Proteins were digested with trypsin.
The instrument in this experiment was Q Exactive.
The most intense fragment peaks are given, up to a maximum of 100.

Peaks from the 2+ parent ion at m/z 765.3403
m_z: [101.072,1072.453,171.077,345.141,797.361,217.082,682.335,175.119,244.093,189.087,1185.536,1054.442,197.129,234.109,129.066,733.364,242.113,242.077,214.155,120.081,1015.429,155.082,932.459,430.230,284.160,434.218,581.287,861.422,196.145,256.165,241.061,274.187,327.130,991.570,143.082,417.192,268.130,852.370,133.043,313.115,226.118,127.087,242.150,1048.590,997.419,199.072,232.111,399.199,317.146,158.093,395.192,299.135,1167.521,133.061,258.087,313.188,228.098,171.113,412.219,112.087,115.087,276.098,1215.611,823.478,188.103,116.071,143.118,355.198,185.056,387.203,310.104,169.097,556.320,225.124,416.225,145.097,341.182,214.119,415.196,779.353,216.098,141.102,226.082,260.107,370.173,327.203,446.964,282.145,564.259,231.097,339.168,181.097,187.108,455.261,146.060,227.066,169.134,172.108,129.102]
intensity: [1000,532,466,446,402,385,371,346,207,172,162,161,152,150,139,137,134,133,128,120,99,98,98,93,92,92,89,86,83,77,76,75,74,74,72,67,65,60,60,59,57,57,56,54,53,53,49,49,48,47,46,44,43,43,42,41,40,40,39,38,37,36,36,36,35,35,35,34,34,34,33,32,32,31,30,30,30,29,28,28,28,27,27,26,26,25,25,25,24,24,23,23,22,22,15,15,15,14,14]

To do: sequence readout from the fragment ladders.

The precursor ion (m/z 765.3403, charge 2+) has a neutral mass of 1528.666 Da.

y series, C-terminal end first, starting from the mass of water plus a proton (19.018):
y1 175.119: +156.101 = R
y2 274.187: +99.068 = V
y3 434.218: +160.031 = C(+57.02)
y4 581.287: +147.069 = F
y5 682.335: +101.048 = T
y6 797.361: +115.026 = D
y 1015.429: +218.068 = a gap consistent with A + M(+15.99), or M + S
y 1072.453: +57.024 = G
y 1185.536: +113.083 = L/I
What remains between the final y ion and the whole peptide (MH+)? 344.14 = an unresolved gap

From the N-terminus, the b series, with one proton (1.007) as its origin:
b2 217.082: +216.075 = a gap consistent with D + T, or E + S
b3 345.141: +128.059 = Q

That gives (216.075 Da)QLG(218.068 Da)DTFC(cam)VR; these steps do not settle the rest. Read L as L or I.

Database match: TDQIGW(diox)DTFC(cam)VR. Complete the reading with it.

- TD: calculated 216.075, observed 216.075
- W(diox): calculated 218.069, observed 218.068
Its calculated mass is 1528.662 Da, and the precursor gives 1528.666.

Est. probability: 90%
What each peak is: 175.12 y(1), 274.19 y(2), 434.22 y(3), 581.29 y(4), 682.34 y(5), 797.36 y(6), 1015.43 y(7), 1072.45 y(8), 1185.54 y(9), 217.08 b(2), 345.14 b(3), 158.09 y(1)-NH3, 417.19 y(3)-NH3, 564.26 y(4)-NH3, 779.35 y(6)-H2O, 997.42 y(7)-H2O, 1054.44 y(8)-H2O, 1167.52 y(9)-H2O, 199.07 b(2)-H2O, 327.13 b(3)-H2O, 189.09 a(2), 317.15 a(3), 143.12 IG-CO internal, 171.11 IG internal, 214.16 QI-CO internal, 216.10 DQ-CO internal, 232.11 C(cam)V-CO internal, 242.15 QI internal, 244.09 DQ internal, 260.11 C(cam)V internal, 276.10 GW(diox) internal, 101.07 imm(Q), 112.09 imm(R-NH3), 120.08 imm(F), 133.04 imm(C(cam))